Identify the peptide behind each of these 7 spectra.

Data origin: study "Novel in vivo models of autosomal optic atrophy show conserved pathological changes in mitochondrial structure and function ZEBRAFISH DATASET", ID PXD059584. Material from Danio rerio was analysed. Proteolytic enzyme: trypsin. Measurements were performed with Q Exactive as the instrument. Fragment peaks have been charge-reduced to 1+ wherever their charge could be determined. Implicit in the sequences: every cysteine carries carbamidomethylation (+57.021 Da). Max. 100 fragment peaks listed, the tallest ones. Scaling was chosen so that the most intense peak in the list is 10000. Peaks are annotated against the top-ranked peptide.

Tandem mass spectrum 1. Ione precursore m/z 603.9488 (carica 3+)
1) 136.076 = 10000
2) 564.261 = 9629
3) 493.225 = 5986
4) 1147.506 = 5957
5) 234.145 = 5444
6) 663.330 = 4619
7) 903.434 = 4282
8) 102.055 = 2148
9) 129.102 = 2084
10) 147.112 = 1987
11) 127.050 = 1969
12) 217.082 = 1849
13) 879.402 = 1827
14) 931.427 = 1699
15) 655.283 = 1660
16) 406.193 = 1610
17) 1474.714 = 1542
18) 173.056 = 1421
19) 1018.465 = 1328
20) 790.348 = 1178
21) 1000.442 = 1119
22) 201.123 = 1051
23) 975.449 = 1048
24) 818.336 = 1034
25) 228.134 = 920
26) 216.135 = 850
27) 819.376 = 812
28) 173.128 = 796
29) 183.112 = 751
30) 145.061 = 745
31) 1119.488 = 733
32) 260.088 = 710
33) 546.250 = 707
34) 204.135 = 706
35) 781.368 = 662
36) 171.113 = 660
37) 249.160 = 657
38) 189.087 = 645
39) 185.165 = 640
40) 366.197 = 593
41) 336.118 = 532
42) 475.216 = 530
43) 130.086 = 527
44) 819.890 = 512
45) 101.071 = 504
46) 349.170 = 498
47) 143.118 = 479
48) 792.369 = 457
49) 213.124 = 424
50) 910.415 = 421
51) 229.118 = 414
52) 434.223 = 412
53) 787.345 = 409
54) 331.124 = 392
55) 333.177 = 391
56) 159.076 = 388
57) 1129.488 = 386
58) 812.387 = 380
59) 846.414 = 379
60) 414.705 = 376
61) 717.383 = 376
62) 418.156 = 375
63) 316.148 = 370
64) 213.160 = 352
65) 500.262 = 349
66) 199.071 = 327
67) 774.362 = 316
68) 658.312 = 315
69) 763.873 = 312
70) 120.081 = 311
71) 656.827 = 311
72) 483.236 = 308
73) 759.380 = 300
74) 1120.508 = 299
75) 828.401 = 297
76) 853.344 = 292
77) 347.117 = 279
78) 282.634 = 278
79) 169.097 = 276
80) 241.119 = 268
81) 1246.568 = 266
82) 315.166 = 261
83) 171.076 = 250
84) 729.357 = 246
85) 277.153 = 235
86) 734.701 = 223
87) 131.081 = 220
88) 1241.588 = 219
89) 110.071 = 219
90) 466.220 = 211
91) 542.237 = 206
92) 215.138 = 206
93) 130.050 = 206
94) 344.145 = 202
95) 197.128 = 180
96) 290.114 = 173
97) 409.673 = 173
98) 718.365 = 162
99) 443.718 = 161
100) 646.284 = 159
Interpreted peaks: 136.076 imm. Y, 564.261 y6, 493.225 y5, 1147.506 b9, 234.145 y2, 663.330 y7, 903.434 a7, 102.055 imm. E, 129.102 y1-H2O, 147.112 y1, 217.082 internal-SE, 879.402 y9, 931.427 b7, 655.283 b5, 406.193 y4, 1474.714 y13, 173.056 b2, 1018.465 b8, 790.348 a6, 1000.442 b8-H2O, 201.123 internal-LS, 975.449 y10-NH3, 818.336 b6, 216.135 y2-H2O, 173.128 internal-LS-CO, 183.112 internal-LS-H2O, 145.061 a2, 260.088 internal-SGD, 546.250 y6-H2O, 171.113 internal-VA, 249.160 internal-YL-CO, 189.087 internal-SE-CO, 336.118 b3, 475.216 y5-H2O, 130.086 y1-NH3, 349.170 y3, 143.118 internal-VA-CO, 792.369 y8, 229.118 internal-EV, 331.124 internal-ASGD, 159.076 internal-AS, 1129.488 b9-H2O, 316.148 internal-SEV, 199.071 internal-SE-H2O, 774.362 y8-H2O, 483.236 internal-YYR, 347.117 internal-SGDS, 282.634 y6++, 1246.568 b10, 315.166 internal-VASG, 277.153 internal-YL, 131.081 internal-AS-CO, 466.220 b7++, 409.673 b6++
What it could be:
1) GDYYRYLSEVASGDSK - 0.99
Formula: C79H116N20O29 | Intensity explained: 82%

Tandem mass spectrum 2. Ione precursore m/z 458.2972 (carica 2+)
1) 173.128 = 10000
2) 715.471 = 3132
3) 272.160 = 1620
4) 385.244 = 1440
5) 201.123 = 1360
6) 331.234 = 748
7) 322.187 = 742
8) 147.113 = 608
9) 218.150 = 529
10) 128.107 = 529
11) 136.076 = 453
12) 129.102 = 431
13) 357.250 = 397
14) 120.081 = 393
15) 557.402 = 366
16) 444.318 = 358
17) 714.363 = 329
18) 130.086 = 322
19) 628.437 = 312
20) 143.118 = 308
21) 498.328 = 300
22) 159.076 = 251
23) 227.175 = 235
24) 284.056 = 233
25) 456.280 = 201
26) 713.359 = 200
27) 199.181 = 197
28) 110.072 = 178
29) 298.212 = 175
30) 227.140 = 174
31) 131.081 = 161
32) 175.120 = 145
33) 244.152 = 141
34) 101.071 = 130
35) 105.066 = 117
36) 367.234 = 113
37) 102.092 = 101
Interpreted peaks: 173.128 a2, 715.471 y7, 272.160 internal-ISA, 385.244 internal-ISAL, 201.123 b2, 331.234 y3, 147.113 y1, 218.150 y2, 129.102 y1-H2O, 557.402 y5, 444.318 y4, 130.086 y1-NH3, 628.437 y6, 159.076 internal-SA, 227.175 internal-LI, 199.181 internal-LI-CO, 298.212 internal-ALI, 131.081 internal-SA-CO
What it could be:
1) SISALIIAK - 0.99
Formula: C42H78N10O12 | Intensity explained: 81% | From protein: Profilin (pfn1, E7F0A1) | Organism: Danio rerio

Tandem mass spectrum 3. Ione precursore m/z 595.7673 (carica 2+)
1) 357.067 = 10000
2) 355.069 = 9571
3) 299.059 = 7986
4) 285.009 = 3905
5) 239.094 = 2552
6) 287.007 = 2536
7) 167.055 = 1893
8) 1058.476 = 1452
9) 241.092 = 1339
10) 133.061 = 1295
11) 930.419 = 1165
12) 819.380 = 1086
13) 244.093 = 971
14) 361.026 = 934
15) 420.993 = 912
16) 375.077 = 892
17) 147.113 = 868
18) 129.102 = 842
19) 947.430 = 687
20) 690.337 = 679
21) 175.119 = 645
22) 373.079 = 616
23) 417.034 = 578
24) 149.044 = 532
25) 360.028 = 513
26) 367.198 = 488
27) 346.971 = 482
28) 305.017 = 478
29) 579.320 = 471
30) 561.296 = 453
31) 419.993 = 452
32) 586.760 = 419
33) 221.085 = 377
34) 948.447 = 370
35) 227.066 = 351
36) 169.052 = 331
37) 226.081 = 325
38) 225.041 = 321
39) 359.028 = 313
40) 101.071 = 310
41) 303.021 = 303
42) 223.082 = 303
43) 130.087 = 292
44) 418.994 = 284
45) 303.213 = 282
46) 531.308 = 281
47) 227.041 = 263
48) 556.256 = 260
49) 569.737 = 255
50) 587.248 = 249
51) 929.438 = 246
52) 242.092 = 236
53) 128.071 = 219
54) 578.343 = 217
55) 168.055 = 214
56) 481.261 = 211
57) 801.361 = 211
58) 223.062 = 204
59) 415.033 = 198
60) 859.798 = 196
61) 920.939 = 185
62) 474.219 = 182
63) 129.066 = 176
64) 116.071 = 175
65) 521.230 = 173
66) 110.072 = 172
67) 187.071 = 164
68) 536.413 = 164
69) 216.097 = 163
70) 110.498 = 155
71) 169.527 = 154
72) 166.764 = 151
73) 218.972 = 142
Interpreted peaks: 1058.476 y8-NH3, 930.419 y7-NH3, 819.380 y6, 244.093 b2, 147.113 y1, 129.102 y1-H2O, 947.430 y7, 690.337 y5, 561.296 y4, 586.760 parent-H2O++, 227.066 b2-NH3, 226.081 b2-H2O, 101.071 imm. Q, 130.087 y1-NH3, 303.213 y2, 587.248 parent-NH3++, 929.438 y7-H2O, 801.361 y6-H2O, 474.219 y7++, 216.097 a2
What it could be:
1) DQQEEEERK - 0.90
Formula: C46H75N15O22 | Intensity explained: 17% | From protein: Calreticulin (calr3a, Q6PE26) | Organism: Danio rerio

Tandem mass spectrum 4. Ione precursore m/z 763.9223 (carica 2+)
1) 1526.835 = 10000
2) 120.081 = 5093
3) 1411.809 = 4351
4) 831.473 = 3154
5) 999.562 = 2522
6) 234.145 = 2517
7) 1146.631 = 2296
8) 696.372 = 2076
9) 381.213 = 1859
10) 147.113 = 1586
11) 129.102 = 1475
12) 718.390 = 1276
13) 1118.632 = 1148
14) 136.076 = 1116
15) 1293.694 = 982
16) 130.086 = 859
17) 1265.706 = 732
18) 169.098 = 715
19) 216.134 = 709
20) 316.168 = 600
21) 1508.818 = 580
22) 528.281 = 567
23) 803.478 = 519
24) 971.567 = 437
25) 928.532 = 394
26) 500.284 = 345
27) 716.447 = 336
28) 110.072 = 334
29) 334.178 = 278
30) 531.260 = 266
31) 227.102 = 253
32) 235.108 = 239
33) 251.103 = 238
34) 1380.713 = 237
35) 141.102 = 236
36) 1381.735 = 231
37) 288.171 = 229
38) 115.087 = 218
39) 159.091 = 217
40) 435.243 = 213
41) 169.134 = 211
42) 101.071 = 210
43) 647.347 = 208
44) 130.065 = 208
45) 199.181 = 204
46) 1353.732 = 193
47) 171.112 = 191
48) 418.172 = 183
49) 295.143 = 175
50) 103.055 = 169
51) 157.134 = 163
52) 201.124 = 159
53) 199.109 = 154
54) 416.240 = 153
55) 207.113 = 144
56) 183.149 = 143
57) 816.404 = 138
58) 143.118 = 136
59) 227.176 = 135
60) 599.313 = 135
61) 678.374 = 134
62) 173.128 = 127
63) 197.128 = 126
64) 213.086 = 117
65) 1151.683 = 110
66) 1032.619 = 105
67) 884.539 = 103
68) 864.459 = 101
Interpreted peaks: 1526.835 parent, 120.081 imm. F, 1411.809 y12, 831.473 b7, 999.562 b9, 234.145 y2, 1146.631 b10, 696.372 y6, 381.213 y3, 147.113 y1, 129.102 y1-H2O, 718.390 b6, 1118.632 a10, 136.076 imm. Y, 1293.694 b11, 130.086 y1-NH3, 1265.706 a11, 169.098 internal-PA, 216.134 y2-H2O, 316.168 internal-PAF, 528.281 y4, 803.478 a7, 971.567 a9, 928.532 b8, 500.284 b9++, 531.260 b4-NH3, 235.108 internal-FS, 251.103 a2, 141.102 internal-PA-CO, 647.347 b5, 171.112 internal-VA, 418.172 b3-NH3, 295.143 internal-FF, 416.240 b7++, 207.113 internal-FS-CO, 143.118 internal-VA-CO, 599.313 y5
What it could be:
1) DYRLVAIPAFFSK - 0.99
Formula: C74H111N17O18 | Intensity explained: 89% | From protein: Opsin-1, short-wave-sensitive 1 (opn1sw1, Q9W6A9) | Organism: Danio rerio

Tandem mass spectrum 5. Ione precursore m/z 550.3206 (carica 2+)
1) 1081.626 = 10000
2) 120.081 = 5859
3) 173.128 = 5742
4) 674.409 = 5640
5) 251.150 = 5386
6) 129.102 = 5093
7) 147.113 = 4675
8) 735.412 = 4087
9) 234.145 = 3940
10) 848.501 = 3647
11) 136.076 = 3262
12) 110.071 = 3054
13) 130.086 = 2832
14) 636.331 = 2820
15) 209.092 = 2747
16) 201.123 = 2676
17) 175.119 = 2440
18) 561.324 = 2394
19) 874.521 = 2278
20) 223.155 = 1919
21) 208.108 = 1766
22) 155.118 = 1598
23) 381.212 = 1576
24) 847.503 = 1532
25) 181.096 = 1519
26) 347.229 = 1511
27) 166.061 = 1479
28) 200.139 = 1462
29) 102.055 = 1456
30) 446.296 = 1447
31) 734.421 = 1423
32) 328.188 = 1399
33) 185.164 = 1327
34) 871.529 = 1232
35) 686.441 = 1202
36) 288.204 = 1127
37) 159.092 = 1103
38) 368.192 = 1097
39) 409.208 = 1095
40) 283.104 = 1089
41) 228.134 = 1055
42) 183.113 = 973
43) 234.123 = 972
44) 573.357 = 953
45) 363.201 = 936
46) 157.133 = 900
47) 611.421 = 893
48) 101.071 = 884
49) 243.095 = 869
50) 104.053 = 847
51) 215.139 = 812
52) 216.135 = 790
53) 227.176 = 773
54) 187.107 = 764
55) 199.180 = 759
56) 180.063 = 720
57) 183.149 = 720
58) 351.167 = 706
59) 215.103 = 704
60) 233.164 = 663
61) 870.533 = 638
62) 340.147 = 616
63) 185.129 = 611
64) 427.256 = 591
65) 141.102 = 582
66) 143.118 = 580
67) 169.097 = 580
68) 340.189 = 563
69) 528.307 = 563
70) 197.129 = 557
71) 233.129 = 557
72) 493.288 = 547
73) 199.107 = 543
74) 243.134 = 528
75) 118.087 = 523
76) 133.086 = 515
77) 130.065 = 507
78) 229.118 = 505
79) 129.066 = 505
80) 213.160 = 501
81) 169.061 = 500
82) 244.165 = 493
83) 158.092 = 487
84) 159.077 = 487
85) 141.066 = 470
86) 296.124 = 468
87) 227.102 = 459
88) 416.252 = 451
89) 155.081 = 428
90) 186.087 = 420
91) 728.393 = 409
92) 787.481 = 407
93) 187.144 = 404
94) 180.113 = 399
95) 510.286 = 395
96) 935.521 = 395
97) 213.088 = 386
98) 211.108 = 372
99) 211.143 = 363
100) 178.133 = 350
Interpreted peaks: 674.409 y6, 129.102 y1-H2O, 147.113 y1, 234.145 y2, 130.086 y1-NH3, 636.331 b6-H2O, 209.092 b2-NH3, 561.324 y5, 874.521 y8, 208.108 b2-H2O, 347.229 y3, 446.296 y4, 328.188 internal-LDV, 409.208 b4-NH3, 101.071 a1, 216.135 y2-H2O, 296.124 b3-NH3, 935.521 b9-H2O
What it could be:
1) QPSILDVLSK - 0.99
Formula: C49H86N12O16 | Intensity explained: 29% | From protein: DNA topoisomerase 2 (top2a, A0A0R4IUF0) | Organism: Danio rerio

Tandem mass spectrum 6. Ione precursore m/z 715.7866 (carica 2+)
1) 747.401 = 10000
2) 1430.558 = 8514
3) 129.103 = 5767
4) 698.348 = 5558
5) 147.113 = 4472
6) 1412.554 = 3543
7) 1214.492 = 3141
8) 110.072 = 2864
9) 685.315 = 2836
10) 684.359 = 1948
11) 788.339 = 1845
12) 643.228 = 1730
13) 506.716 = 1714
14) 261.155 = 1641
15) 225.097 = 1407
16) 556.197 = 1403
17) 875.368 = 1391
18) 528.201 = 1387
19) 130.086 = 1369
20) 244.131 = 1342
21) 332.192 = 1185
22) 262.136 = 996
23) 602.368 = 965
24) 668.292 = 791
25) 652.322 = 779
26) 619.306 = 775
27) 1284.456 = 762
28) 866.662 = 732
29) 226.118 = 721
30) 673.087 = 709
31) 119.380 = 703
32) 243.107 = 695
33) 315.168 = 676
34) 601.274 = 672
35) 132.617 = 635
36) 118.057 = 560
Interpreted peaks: 1430.558 parent, 129.103 y1-H2O, 147.113 y1, 1214.492 y11, 110.072 imm. H, 788.339 y7, 643.228 b6, 506.716 y9++, 261.155 y2, 556.197 b5, 875.368 y8, 528.201 a5, 130.086 y1-NH3, 244.131 y2-NH3, 332.192 y3, 1284.456 b12, 315.168 y3-NH3
What it could be:
1) TDSDHSPDEDANK - 0.99
Formula: C55H83N17O28 | Intensity explained: 54% | From protein: Protein starmaker (stm, A2VD23) | Organism: Danio rerio

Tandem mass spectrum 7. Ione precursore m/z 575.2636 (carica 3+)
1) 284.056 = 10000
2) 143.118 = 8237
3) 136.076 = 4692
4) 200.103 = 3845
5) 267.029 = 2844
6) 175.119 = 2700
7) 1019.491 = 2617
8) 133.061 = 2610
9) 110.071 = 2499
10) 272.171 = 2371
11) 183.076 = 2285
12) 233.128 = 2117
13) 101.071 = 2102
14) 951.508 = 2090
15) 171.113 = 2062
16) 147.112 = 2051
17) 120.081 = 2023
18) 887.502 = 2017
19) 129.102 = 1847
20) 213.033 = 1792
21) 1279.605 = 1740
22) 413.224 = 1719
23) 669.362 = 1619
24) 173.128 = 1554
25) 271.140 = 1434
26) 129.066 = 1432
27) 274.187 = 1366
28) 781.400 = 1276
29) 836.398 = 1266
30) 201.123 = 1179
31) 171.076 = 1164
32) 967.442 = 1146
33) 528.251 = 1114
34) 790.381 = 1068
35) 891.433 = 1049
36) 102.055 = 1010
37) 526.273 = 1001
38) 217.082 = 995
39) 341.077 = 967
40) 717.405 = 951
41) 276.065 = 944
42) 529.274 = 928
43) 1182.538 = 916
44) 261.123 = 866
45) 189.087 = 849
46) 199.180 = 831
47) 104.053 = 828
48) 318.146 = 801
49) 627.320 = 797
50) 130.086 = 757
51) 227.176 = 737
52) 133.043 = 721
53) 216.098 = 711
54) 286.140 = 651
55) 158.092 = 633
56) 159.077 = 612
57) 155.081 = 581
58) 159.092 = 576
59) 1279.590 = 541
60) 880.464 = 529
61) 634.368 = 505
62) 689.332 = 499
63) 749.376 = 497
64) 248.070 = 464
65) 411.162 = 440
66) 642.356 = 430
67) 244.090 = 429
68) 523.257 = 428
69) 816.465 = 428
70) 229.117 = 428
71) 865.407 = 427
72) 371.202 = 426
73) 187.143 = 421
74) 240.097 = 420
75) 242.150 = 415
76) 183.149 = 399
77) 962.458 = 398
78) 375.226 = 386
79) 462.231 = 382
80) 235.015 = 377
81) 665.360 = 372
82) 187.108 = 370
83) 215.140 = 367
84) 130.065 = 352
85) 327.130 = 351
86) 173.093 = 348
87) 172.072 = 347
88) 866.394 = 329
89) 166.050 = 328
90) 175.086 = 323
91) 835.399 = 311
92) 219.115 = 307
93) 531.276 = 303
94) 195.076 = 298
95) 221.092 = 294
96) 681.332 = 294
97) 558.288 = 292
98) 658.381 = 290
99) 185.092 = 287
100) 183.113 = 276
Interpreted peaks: 136.076 imm. Y, 110.071 imm. H, 101.071 imm. Q, 147.112 y1, 120.081 imm. F, 129.102 y1-H2O, 836.398 y6, 967.442 y7, 526.273 y4, 217.082 b2, 189.087 a2, 104.053 imm. M, 130.086 y1-NH3, 689.332 y5, 371.202 y3-H2O, 327.130 b3-H2O
What it could be:
1) TDQQNGLMFYHQNK - 0.90
Formula: C74H110N22O24S | Intensity explained: 20% | From protein: Laminin subunit alpha-5 (lama5, Q2Q1W5) | Organism: Danio rerio